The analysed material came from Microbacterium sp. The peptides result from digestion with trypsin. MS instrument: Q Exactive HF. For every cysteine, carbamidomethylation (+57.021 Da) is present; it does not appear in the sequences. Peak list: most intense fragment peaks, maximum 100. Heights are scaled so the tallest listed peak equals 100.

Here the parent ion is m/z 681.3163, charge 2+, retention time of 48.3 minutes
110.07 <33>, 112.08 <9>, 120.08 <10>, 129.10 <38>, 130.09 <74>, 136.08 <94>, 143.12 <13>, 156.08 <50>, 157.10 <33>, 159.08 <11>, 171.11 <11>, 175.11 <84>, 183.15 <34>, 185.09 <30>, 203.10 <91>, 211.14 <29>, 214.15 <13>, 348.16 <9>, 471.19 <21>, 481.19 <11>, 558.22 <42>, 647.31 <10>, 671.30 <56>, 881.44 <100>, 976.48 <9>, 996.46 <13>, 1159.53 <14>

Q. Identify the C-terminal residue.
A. It is histidine (H).

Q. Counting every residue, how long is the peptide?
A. Residues: 12.

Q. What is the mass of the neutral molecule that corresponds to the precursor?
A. 1360.618 Da, found by subtracting 1.00728 from the m/z and multiplying the difference by 2.

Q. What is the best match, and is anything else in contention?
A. TTYDPILSGEEH (very strong, 99%)

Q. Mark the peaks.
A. y1+ (156.08), y5+ (558.22), y6+ (671.30), y8+ (881.44), y9+ (996.46), y10+ (1159.53), b2+ (203.10), b4+ (481.19), b2-H2O+ (185.09), b3-H2O+ (348.16), a2+ (175.11), internal PI-CO (183.15), internal PI (211.14), immonium H (110.07), immonium Y (136.08)